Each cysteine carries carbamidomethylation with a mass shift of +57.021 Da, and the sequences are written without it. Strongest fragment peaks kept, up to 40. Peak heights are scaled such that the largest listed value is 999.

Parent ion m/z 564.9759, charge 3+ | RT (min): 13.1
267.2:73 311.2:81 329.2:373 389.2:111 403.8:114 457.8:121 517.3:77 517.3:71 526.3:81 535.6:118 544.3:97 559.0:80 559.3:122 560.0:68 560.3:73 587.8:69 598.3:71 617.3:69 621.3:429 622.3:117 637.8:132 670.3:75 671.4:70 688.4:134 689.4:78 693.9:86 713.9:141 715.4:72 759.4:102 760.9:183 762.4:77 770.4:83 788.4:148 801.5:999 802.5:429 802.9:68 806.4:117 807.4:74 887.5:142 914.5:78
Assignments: 267.2 is y_2, 311.2 is y_5^2+, 389.2 is b_4, 403.8 is y_7^2+, 517.3 is b_5, 544.3 is y_10-H2O^2+, 559.3 is precursor-H2O^3+, 621.3 is y_5, 622.3 is y_5 iso1, 689.4 is b_7, 713.9 is b_14^2+, 760.9 is y_14^2+, 770.4 is b_8-H2O, 788.4 is b_8, 806.4 is y_7, 807.4 is y_7 iso1, 887.5 is b_9
Peptide: ATDTKATVVGKPEKTF 99%
Mods: none; Chemical formula: C75H125N19O25; Precursor error: -2.1 ppm; Explained intensity: 38%; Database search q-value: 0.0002; Source protein: Haloacid dehalogenase-like hydrolase domain-containing protein 2 (HDHD2, Q9H0R4); Residues: 169-184; Taxon: Homo sapiens; Residues the ladder does not order: A1-T2, D3-T4, A6-T7, G10-K11, P12-K14, T15-F16

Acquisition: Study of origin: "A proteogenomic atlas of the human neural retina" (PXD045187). The biological material was derived from Homo sapiens. Enzyme used for proteolysis: chymotrypsin. Instrument | timsTOF Pro 2. Expect fragment mass errors of up to 0.5 m/z.